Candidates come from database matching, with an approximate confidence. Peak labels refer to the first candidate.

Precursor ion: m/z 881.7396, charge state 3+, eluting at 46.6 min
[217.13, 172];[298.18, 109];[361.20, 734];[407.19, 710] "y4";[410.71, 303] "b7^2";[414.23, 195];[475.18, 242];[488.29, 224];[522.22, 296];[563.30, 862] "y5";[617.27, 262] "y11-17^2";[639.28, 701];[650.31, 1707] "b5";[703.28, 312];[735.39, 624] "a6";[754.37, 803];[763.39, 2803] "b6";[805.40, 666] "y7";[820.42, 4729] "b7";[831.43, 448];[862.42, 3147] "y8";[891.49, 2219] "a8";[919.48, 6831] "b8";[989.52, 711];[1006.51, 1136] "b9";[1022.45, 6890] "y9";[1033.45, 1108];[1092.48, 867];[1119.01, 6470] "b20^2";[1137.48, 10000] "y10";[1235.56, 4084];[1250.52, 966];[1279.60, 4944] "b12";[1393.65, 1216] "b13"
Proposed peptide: RYC[+57.0215]GILGVSTGDNLDC[+57.0215]GNQRPFGS (0.99)
Modified residues: carbamidomethylation on C3 and carbamidomethylation on C16
Formula: C109H171N35O38S2
Calculated mass: 2642.1966 Da
Mass error: +0.2 ppm
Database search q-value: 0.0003
Precursor neutral mass: 2642.197 Da

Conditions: Protease: trypsin. These spectra were measured on Q Exactive.